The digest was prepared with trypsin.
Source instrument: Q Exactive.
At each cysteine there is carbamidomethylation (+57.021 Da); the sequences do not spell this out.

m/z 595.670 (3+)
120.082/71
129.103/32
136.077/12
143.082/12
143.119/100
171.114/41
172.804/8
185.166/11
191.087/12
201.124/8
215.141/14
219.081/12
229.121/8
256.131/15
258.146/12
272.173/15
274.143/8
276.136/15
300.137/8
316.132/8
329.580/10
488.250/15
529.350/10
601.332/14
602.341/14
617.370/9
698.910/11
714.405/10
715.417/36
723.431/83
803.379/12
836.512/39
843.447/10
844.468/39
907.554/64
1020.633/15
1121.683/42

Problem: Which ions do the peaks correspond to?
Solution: y(5) at 529.350; y(7) +GH at 723.431; y(8) +I at 836.512; y(9) +A at 907.554; y(10) +L at 1020.633; y(11) +T at 1121.683; y(13) 2+ +FQ at 698.910; b(2) +AV at 171.114; b(3) +S at 258.146; a(2) at 143.119; int. SM-CO at 191.087; int. TL at 215.141; int. SM at 219.081; int. FQ at 276.136; F immonium at 120.082

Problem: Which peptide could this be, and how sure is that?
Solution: AVSMFQTLAIGHGAILR
Posterior probability: 0.99

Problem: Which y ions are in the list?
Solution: y5, y7, y8, y9, y10, y11 and y13.

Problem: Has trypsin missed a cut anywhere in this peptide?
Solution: No missed cleavages.

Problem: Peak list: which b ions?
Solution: b2 and b3.